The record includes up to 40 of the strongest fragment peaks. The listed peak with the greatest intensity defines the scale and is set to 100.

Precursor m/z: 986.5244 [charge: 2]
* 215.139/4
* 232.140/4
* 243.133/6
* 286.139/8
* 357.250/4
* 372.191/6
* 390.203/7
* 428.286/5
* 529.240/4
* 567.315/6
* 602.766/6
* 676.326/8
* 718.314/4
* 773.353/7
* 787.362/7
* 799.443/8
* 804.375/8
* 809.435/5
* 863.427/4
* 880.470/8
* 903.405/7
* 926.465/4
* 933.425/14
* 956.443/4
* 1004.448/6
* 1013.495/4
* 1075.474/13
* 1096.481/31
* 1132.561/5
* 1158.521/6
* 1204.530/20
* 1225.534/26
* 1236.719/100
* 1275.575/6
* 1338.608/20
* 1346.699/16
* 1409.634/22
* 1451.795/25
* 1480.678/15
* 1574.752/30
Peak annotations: 215.139 a_2+; 243.133 b_2+; 357.250 y_3+; 372.191 b_3-H2O+; 390.203 b_3+; 428.286 y_4+; 567.315 PNLLE internal; 718.314 b_6-H2O+; 1236.719 y_11+; 1451.795 y_13+
Call: EIFMSQPNLLELEAPIK
Probability: 90%
Also possible: none
Mods: none
Formula: C90H146N20O27S
Precursor error: -2.3 ppm
Backbone bonds with an ion: 6 of 16
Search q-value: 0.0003
Protein match: Serine/threonine-protein phosphatase (PPAR00522_LOCUS22106, A0A7S0VX43)
Protein positions: 41-57
Precursor neutral mass: 1971.034 Da
Stretches of unproven order: E1-I2, S5-Q6, P7-E13, P15-K17

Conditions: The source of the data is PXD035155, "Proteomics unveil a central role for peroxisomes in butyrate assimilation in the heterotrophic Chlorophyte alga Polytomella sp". The sample is from Polytomella sp. SAG 198.80. Recorded for this sample: strain: SAG 198.80; material: cells; medium: HAP medium with acetate (1 gC/L); time: exponential growth phase. Protease used: trypsin. Instrument for these spectra: Q Exactive HF.